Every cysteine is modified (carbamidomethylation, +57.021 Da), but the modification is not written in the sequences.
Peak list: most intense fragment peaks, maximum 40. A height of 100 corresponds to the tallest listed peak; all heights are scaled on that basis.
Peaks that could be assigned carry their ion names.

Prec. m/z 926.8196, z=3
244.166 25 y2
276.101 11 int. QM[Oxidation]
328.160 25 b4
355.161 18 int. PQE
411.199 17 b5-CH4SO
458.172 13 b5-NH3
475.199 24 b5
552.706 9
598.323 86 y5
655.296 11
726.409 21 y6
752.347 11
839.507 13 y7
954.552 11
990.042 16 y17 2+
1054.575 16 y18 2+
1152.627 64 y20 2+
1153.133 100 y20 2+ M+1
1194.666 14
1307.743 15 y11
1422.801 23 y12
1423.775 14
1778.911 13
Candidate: AAGQM[Oxidation]PVESINEIDQLLNLKPQEPK
Reliability: 0.90
PTMs: oxidation on M5
Monoisotopic mass: 2777.4269 Da
Intensity explained: 85%
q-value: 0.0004
Order not shown by the fragments: A1-Q4, P6-V7, S9-I13, Q15-N18, P21-E23, P24-K25

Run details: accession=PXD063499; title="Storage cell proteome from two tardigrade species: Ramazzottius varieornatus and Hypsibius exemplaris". Organisms in this study: Ramazzottius varieornatus and Hypsibius exemplaris. Sample details: material: storage cells; treatment: starved 48 h. Protein cleavage by trypsin. Fragmentation: HCD; instrument: Orbitrap Exploris 480.